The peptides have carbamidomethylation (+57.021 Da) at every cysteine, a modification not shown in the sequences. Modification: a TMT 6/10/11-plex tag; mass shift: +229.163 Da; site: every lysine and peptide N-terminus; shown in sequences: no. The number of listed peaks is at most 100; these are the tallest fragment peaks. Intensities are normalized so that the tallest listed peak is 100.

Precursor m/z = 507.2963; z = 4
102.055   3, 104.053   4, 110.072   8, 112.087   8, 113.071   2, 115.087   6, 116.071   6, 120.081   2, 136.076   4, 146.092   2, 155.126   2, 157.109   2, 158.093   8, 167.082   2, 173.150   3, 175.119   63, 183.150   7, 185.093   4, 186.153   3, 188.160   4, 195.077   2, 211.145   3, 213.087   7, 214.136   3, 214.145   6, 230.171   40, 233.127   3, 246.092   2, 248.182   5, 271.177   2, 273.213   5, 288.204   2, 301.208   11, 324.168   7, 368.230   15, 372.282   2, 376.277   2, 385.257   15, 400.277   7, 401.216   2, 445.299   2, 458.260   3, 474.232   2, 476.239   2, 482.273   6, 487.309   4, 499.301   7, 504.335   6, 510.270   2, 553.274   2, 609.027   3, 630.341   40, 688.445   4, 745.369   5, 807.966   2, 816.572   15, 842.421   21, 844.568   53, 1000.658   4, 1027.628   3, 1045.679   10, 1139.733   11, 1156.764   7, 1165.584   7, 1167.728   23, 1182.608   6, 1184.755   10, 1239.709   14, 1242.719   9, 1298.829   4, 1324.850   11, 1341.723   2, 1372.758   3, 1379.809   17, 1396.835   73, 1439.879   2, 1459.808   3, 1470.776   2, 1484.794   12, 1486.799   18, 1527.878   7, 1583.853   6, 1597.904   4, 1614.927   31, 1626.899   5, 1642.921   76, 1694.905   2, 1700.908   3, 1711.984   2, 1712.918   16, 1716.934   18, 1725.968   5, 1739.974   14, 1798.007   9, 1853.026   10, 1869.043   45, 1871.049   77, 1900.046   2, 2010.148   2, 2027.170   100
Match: AVSKPSRPDMNPIR 0.99
Monoisotopic mass: 2025.1559 Da; Precursor error: +0.1 ppm; Explained intensity: 43%; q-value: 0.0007; Organism: Homo sapiens; Measured neutral mass: 2025.156 Da
Fragment ions: 104.053 (immonium M), 112.087 (immonium R-NH3), 157.109 (y1-H2O+), 158.093 (y1-NH3+), 175.119 (y1+), 230.171 (cleaved tag), 271.177 (y2-NH3+), 273.213 (a1+), 288.204 (y2+), 301.208 (b1+), 368.230 (y3-NH3+), 372.282 (a2+), 385.257 (y3+), 400.277 (b2+), 482.273 (y4-NH3+), 487.309 (b3+), 499.301 (y4+), 553.274 (int PSRPD), 630.341 (y5+), 745.369 (y6+), 816.572 (a4+), 842.421 (y7+), 844.568 (b4+), 1156.764 (a7+), 1165.584 (y10-NH3+), 1167.728 (b7-NH3+), 1182.608 (y10+), 1184.755 (b7+), 1379.809 (b9-NH3+), 1396.835 (b9+), 1527.878 (b10+), 1626.899 (y12+), 1725.968 (y13+)

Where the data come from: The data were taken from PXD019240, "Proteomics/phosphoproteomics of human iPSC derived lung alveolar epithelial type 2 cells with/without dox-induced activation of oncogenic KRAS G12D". Organism(s): Homo sapiens. Recorded for this sample: strain: iPSC line with NKX2-1 GFP and SFTPC tdTomato reporters; material: iPSC-derived alveolar epithelial type 2 cells; genotype: doxycycline-inducible KRAS G12D in AAVS1; extract: whole proteome; tmt mix: doxycycline vs vehicle. The protease here was trypsin. Instrument of acquisition: Q Exactive HF-X. Fragment m/z values are singly charged equivalents where a charge could be assigned, and as recorded otherwise.